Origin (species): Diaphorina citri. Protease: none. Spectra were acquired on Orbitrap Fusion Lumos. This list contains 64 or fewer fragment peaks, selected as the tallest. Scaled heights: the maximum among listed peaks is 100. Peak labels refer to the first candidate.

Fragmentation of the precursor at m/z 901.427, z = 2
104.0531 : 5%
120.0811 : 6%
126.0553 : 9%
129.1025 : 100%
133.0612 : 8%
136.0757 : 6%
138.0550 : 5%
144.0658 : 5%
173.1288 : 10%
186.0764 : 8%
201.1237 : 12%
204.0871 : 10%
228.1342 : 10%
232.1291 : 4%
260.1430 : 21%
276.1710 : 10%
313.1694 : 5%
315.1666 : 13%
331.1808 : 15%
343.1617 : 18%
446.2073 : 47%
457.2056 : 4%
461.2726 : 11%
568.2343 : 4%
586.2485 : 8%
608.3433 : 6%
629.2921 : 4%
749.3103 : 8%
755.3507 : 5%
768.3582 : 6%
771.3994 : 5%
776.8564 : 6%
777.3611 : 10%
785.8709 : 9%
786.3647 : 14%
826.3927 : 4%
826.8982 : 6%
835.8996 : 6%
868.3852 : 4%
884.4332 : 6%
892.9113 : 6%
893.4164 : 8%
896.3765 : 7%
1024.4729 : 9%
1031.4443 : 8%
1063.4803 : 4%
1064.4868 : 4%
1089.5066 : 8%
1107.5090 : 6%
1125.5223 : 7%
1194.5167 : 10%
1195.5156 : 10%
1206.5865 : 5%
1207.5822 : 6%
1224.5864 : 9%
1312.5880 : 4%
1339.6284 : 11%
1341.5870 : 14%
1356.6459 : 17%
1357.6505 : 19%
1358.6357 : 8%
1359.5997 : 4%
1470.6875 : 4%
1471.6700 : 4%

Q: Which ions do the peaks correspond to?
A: 133.06 is y1+ +N; 232.13 is y2+ +V; 461.27 is y4+ +KT; 608.34 is y5+ +F; 771.40 is y6+ +Y; 1356.65 is y12+; 1471.67 is y13+ +D; 835.90 is y15++ +KA; 260.14 is b2+ +MK; 331.18 is b3+ +A; 446.21 is b4+ +D; 1031.44 is b10+; 1194.52 is b11+ +Y; 1341.59 is b12+ +F; 785.87 is b14++ +KT; 315.17 is y3-H2O+; 1339.63 is y12-NH3+; 313.17 is b3-H2O+; 776.86 is b14-H2O++; 777.36 is b14-NH3++; 826.39 is b15-H2O++; 892.91 is p-NH3++; 173.13 is internal TV-CO; 201.12 is internal TV; 276.17 is internal FK; 457.21 is internal PSGSQ; 586.25 is internal PSGSQE; 104.05 is M immonium; 120.08 is F immonium; 136.08 is Y immonium; 826.90 is b15-H2O++ isotope; 893.42 is p-NH3++ isotope; 1195.52 is b11+ isotope; 1357.65 is y12+ isotope

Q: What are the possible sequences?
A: MKADPSGSQEYFKTVN
Match probability: 0.99

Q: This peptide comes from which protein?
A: thioredoxin-dependent peroxiredoxin (LOC103507521, A0A1S4E9G9), residues 180 to 195.

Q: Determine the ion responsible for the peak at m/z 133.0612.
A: That peak, m/z 133.0612, is y1+: the last residue (N), charge 1+.